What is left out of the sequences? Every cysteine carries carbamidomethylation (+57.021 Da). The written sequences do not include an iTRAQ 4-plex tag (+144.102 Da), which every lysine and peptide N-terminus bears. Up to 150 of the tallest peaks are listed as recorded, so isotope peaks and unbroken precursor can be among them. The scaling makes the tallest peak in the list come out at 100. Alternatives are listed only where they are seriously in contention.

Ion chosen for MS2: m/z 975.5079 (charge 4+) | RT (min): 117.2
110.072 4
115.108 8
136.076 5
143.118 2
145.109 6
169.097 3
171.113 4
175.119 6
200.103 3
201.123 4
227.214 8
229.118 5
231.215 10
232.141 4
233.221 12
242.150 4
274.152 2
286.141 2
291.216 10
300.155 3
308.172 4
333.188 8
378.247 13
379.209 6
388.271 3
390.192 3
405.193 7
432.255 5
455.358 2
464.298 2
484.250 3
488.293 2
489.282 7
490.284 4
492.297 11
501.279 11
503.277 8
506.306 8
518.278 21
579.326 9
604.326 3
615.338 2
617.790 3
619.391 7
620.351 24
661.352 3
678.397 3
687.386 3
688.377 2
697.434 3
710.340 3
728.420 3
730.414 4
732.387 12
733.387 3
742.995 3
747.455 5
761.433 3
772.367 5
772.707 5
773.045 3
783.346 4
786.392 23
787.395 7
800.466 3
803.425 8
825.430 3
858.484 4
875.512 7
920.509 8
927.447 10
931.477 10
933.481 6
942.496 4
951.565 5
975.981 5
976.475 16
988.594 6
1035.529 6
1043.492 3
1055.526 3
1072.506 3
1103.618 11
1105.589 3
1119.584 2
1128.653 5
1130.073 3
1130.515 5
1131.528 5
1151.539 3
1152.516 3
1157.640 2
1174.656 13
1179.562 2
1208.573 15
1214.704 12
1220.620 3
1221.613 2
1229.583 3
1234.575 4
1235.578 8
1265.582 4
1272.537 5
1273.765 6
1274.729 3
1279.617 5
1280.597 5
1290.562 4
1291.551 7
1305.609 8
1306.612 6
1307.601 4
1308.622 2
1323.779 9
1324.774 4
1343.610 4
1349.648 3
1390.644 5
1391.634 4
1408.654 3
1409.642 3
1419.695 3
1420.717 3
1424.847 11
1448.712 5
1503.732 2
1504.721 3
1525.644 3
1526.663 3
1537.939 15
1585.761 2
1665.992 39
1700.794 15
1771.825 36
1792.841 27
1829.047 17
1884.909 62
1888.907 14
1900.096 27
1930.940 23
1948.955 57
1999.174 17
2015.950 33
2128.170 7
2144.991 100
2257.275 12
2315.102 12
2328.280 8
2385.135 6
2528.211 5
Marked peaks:
- y1 +R, 175.119
- y2 +G, 232.141
- y3 +T, 333.188
- y4 +V, 432.255
- y5 +F, 579.326
- y6 +V, 678.397
- y7 +M[+15.9949], 825.430
- y9 +TE, 1055.526
- y12 +AGC, 1343.610
- y16, 1771.825
- b1 +E, 274.152
- b2 +M, 405.193
- b3 +L, 518.278
- b4 +P, 615.338
- b5 +I, 728.420
- b7 +VD, 942.496
- b8 +K, 1214.704
- b10 +PL, 1424.847
- b11 +I, 1537.939
- b12 +Q, 1665.992
- b13 +Y, 1829.047
- b14 +A, 1900.096
- b15 +V, 1999.174
- b16 +E, 2128.170
- b17 +E, 2257.275
- b18 +A, 2328.280
- y7-CH4SO, 761.433
- y11-CH4SO, 1208.573
- y12-CH4SO, 1279.617
- y13-CH4SO, 1408.654
- internal-AVE, 300.155
- internal-PIVDK, 697.434
- imm(Y), 136.076
- cleaved tag, 145.109
- tag reporter, 115.108
Likeliest peptide: EMLPIVDKPLIQYAVEEAVEAGCTEM[+15.9949]VFVTGR
ID confidence: good
Could also be: YAIQPTDTANEVHDALMEIGAAAVVADLQQLQSK [speculative]
Monoisotopic mass: 3897.9810 Da
Precursor mass error: +5.5 ppm
Matched intensity: 27%
Backbone bonds with an ion: 25 of 31
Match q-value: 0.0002
Source protein: UTP--glucose-1-phosphate uridylyltransferase (gtaB, A0A1D3FGZ1)
Protein positions: 28-59
Residues the ladder does not order: V6-D7, P9-L10, V19-E20, A21-C23, T24-E25
Likely co-fragmented peptide: NMITGAAQMDGAILVCSAADGPMPQTR/3 at m/z 974.13, with b2 390.192, y4 501.279, b3 503.277, b4 604.326, b5 661.352, b6 732.387, y7 786.392, b7 803.425, b8 931.477, y10 1043.492, b11 1234.575, y12 1290.562, b12 1305.609, b18 1948.955

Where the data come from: The origin of the sample is Neisseria gonorrhoeae. Sample conditions: material: cells; medium: GC agar; time: 20 h growth; extract: whole-cell lysate, tryptic peptides; itraq channels: reference strain ATCC 49226 (114) and three cephalosporin-resistant clinical isolates (115, 116, 117). The proteins underwent trypsin digestion. Data acquired on Q Exactive.